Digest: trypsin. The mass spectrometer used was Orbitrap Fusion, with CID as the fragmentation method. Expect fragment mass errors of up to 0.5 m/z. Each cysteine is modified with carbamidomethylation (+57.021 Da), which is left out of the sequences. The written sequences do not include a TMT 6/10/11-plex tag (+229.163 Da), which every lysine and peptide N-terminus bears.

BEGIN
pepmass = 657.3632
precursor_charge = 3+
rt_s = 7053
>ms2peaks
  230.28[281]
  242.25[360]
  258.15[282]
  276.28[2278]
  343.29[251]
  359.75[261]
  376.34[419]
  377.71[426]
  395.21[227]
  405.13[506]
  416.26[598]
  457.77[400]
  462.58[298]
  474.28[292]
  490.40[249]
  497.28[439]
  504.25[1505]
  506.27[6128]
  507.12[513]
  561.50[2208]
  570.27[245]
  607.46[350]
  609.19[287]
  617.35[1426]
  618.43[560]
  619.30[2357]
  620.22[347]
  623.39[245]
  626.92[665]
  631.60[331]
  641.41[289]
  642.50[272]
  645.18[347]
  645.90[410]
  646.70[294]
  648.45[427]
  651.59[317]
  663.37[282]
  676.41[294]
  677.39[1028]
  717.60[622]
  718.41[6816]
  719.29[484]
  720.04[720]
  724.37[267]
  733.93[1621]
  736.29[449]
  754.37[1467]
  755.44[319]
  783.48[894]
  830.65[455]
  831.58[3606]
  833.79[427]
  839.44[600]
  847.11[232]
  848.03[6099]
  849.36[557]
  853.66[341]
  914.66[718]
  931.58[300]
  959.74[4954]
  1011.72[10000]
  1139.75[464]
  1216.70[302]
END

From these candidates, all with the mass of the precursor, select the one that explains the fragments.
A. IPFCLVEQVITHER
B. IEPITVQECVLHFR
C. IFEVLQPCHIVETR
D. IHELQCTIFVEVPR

C, i.e. IFEVLQPCHIVETR. Match counts for b and y ions: 8 for A, 7 for B, 25 for C and 3 for D.

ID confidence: secure, 99%
Peak annotations:
- 1011.72: y8
- 718.41: b4
- 506.27: y8^2
- 848.03: b12^2
- 959.74: b6
- 831.58: b5
- 619.30: b3
- 276.28: y2
- 561.50: y9-18^2
- 733.93: b10^2
- 504.25: y4
- 754.37: y6
- 617.35: y5
- 677.39: b9^2
- 783.48: b11^2
- 626.92: y10^2
- 618.43: y5 isotope
- 405.13: y3
- 719.29: b4 isotope
- 1139.75: y9
- 457.77: y7^2
- 620.22: b3 isotope
- 755.44: y6 isotope
- 1216.70: b8
- 676.41: y11^2
- 258.15: y2-18
- 343.29: b1
- 490.40: b2
- 570.27: y9^2